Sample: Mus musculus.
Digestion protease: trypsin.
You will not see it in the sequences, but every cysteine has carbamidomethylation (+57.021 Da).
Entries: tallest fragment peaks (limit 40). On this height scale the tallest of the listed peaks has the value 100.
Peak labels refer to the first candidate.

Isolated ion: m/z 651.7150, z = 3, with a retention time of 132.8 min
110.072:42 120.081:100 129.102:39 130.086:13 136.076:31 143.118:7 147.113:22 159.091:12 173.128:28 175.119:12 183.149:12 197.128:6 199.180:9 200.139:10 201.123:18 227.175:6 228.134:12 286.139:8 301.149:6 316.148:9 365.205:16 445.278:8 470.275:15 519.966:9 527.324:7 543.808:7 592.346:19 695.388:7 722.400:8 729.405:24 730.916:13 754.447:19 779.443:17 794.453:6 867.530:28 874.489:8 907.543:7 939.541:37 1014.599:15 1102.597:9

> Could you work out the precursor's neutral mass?
Subtract 1.00728 from the m/z and multiply the result by 3: 1952.123 Da.

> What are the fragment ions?
ion	m/z
H immonium	110.07
F immonium	120.08
y1-H2O	129.10
y1-NH3	130.09
y1	147.11
int II-CO	199.18
y2-H2O	200.14
y2-NH3	201.12
int II	227.18
int LGG	228.13
int GDI	286.14
b3	301.15
y7^2+	365.21
y5	445.28
y9^2+	470.28
b5	527.32
y10^2+	543.81
y6	592.35
y7	729.41
b8	754.45
b9	867.53
y9	939.54
b10	1014.60

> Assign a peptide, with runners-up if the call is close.
KGDIILGGLFPIHFGVAAK (confident)

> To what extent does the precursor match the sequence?
Error in ppm: -0.8 (calculated m/z 651.7155).